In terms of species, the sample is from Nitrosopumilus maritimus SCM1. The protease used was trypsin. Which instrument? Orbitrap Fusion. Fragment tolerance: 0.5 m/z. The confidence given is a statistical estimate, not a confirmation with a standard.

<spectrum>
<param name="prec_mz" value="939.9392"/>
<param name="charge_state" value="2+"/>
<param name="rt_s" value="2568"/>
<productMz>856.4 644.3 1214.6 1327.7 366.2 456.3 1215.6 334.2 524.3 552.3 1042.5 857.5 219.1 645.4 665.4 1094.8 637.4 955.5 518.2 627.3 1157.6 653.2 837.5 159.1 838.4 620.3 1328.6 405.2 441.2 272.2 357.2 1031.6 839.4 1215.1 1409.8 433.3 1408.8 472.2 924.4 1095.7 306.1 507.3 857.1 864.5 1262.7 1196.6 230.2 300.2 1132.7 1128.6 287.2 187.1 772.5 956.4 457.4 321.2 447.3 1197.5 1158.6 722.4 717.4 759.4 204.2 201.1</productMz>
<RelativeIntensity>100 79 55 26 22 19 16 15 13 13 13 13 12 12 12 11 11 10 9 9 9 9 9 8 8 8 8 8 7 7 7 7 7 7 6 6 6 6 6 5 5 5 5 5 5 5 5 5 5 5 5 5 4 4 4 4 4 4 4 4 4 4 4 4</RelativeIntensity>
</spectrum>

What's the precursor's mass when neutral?
First m/z − 1.00728, then × 2: 1877.864 Da.

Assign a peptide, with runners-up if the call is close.
FAFWLGDSVPDPNNDGK
How sure: confident
Alternatives: -

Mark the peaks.
- W immonium, 159.1
- y2-NH3, 187.1
- b2-H2O, 201.1
- y2, 204.2
- b2, 219.1
- b3, 366.2
- y4, 433.3
- a4, 524.3
- b4, 552.3
- y6-NH3, 627.3
- a5, 637.4
- y6, 644.3
- y6 iso1, 645.4
- b5, 665.4
- b6, 722.4
- y7, 759.4
- b7, 837.5
- y8, 856.4
- b8, 924.4
- y9, 955.5
- y9 iso1, 956.4
- y10, 1042.5
- y11, 1157.6
- y11 iso1, 1158.6
- y12-H2O, 1196.6
- y12, 1214.6
- y13, 1327.7
- y13 iso1, 1328.6

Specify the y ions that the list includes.
y2, y4, y6, y7, y8, y9, y10, y11, y12 and y13.